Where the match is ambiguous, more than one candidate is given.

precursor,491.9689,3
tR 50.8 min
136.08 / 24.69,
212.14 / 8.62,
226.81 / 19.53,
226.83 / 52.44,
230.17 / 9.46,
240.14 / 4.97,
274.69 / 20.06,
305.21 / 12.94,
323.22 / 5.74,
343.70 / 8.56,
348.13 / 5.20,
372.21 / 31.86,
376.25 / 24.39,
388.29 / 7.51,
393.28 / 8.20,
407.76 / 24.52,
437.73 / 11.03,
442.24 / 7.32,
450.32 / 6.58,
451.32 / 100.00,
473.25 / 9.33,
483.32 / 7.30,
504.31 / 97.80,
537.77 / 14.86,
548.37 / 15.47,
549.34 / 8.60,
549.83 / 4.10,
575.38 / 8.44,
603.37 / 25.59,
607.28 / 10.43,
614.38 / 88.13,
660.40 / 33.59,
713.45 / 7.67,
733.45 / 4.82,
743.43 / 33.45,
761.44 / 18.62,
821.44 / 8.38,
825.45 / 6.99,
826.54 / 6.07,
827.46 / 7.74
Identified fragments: 136.08 imm Y, 305.21 cleaved tag, 376.25 b1, 451.32 y1, 504.31 b2, 549.83 y7^2, 575.38 a3, 603.37 b3, 614.38 y2, 660.40 b4, 713.45 y3, 733.45 a5, 743.43 b5-H2O, 761.44 b5
Plausible peptides:
- (+304.21)-AQVGTVYK(+304.21) | 0.99
Modifications: a TMTpro tag on the N-terminus and a TMTpro tag on K8; Chemical formula: C55[13C]14H114N12[15N]4O18; Calculated mass: 1472.8848 Da; Share of listed intensity explained: 60%; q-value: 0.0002; Source protein: tRNA 2-selenouridine synthase (selU, Q6MK43); Position in protein: 50-57; Organism: Bdellovibrio bacteriovorus

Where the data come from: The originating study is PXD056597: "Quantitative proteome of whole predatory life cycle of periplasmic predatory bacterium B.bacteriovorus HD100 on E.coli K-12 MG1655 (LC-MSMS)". In terms of species, the sample is from Bdellovibrio bacteriovorus HD100. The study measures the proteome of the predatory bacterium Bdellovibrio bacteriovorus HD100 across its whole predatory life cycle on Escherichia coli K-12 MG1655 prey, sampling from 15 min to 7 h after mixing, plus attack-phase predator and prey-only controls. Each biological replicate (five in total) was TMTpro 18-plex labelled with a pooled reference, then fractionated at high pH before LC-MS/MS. Sample conditions: strain: HD100 and K-12 MG1655; material: cell pellet; genotype: wild type; medium: Ca/HEPES buffer. Digested with trypsin. Source instrument: Orbitrap Fusion Lumos.